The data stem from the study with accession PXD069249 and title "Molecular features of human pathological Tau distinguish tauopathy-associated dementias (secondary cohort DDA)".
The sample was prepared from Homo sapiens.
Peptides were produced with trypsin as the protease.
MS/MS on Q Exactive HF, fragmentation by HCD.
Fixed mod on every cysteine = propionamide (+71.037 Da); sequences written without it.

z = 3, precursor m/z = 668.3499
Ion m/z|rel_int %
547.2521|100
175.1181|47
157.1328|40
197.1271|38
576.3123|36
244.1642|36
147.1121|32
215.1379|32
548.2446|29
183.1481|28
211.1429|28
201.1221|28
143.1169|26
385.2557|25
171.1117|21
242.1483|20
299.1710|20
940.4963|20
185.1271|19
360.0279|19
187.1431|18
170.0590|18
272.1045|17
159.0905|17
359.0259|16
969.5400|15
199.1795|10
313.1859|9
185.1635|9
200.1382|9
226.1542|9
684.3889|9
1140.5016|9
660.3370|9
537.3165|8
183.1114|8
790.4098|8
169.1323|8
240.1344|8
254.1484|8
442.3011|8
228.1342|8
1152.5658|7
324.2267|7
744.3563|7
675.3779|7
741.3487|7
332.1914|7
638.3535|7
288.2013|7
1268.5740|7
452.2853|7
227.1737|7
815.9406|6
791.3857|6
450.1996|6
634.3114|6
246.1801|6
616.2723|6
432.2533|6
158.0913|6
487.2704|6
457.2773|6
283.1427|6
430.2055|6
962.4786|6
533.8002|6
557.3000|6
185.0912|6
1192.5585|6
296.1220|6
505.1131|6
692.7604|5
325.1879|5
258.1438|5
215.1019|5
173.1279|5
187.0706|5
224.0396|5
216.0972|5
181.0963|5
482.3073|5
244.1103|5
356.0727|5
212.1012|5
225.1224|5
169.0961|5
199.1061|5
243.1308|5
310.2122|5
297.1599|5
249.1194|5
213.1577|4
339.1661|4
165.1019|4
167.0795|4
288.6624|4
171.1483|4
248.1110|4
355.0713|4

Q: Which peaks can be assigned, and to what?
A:
| m/z | ion |
|---|---|
| 547.2521 | y4 |
| 157.1328 | a2 |
| 147.1121 | y1 |
| 242.1483 | b3 |
| 299.1710 | internal IQG |
| 185.1271 | b2 |
| 313.1859 | b4 |
| 1140.5016 | y9 |
| 660.3370 | y5 |
| 228.1342 | internal GAV |
| 324.2267 | internal PLI |
| 452.2853 | internal PLIQ |
| 450.1996 | y3 |
| 325.1879 | internal GAVP |
| 258.1438 | y2-18 |
| 310.2122 | internal VPL |

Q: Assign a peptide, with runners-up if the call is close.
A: AIGAVPLIQGEYMIPCEK
ID confidence: high

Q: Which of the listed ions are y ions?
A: y1, y3, y4, y5 and y9.

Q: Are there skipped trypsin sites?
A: Missed sites: 0.

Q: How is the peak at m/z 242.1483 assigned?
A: m/z: 242.1483 | Ion: b3 | Description: the first 3 residues (AIG), charge 1+